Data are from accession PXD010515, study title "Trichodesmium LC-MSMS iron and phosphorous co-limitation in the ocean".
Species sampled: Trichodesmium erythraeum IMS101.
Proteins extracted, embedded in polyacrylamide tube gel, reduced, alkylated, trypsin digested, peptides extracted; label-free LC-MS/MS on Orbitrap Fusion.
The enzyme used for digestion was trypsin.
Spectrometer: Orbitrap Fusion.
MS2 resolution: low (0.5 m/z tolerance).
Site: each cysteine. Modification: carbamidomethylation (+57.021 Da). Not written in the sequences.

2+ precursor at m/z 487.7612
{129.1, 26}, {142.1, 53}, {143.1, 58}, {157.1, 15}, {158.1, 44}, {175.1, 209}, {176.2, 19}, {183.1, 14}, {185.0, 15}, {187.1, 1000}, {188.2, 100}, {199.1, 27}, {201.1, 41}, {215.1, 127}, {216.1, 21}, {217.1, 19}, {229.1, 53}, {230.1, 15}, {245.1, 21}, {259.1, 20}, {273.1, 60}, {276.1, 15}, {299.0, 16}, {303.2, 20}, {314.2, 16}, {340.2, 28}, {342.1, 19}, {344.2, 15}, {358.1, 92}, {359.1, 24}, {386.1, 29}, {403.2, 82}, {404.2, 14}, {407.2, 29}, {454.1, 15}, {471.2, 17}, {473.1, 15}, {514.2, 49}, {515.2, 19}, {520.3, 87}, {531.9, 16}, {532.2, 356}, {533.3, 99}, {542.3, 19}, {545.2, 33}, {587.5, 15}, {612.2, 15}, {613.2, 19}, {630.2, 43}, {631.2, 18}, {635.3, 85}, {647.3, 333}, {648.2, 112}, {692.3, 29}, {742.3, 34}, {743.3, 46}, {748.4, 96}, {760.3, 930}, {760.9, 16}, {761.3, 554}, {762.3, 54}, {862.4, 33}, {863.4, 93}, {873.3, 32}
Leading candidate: TILDELDR
Confidence: 99%
Other candidates: none found
Modified residues: none
Monoisotopic mass: 973.5080 Da
Cleavages seen: 6 of 7
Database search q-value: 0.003
Source protein: Nitrogenase molybdenum-iron protein beta chain (nifK, O84930)
Residues: 489-496
Species: Trichodesmium erythraeum
Observed mass: 973.508 Da
Peptide ends: one end was not made by the enzyme
Fragment ions: [(158.1, "y1-NH3"), (175.1, "y1"), (187.1, "a2"), (215.1, "b2"), (273.1, "y2-NH3"), (386.1, "y3-NH3"), (403.2, "y3"), (404.2, "y3 13C"), (514.2, "y4-H2O"), (532.2, "y4"), (533.3, "y4 13C"), (630.2, "y5-NH3"), (631.2, "y5-NH3 13C"), (647.3, "y5"), (648.2, "y5 13C"), (742.3, "y6-H2O"), (743.3, "y6-NH3"), (760.3, "y6"), (873.3, "y7")]